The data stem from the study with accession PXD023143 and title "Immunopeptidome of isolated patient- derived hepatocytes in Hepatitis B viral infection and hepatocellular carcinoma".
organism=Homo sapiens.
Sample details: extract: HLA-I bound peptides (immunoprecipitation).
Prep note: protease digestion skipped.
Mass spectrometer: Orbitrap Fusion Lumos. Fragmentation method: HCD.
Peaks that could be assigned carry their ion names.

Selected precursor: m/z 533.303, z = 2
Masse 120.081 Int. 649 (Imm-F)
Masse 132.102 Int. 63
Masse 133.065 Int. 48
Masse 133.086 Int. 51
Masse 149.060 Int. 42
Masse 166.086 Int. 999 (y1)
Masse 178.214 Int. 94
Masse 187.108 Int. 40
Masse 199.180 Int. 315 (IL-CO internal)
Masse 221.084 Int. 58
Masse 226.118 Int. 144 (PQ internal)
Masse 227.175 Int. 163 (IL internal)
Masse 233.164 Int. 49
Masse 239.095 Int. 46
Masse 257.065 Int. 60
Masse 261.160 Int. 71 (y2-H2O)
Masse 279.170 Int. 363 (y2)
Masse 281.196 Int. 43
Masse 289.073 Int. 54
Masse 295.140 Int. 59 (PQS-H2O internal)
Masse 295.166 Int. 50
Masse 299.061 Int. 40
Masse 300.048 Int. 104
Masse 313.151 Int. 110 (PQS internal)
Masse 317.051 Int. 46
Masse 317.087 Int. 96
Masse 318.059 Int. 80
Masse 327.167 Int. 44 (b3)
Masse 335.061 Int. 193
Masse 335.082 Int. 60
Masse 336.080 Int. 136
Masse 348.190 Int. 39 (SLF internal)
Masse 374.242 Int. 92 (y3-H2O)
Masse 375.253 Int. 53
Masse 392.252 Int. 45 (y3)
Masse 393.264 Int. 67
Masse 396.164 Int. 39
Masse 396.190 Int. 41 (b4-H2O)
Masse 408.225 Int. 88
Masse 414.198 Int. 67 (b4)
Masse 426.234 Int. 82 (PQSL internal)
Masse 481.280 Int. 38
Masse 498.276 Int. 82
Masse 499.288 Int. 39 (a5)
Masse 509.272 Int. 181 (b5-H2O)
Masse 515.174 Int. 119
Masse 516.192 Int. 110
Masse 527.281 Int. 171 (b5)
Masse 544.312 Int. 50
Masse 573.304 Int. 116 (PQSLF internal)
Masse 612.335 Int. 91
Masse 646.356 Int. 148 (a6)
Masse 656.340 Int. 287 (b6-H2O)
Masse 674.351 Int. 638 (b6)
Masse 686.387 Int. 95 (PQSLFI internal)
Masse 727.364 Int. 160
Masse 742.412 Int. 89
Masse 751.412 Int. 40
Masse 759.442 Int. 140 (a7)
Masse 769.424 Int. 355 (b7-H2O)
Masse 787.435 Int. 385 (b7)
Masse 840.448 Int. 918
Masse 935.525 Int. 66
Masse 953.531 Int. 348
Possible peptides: {"TPQSLFILF": 0.99}
Backbone bonds with an ion: 6 of 8 | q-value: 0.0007 | Protein match: Polypyrimidine tract-binding protein 1 (PTBP1, P26599) | Neutral mass: 1064.591 Da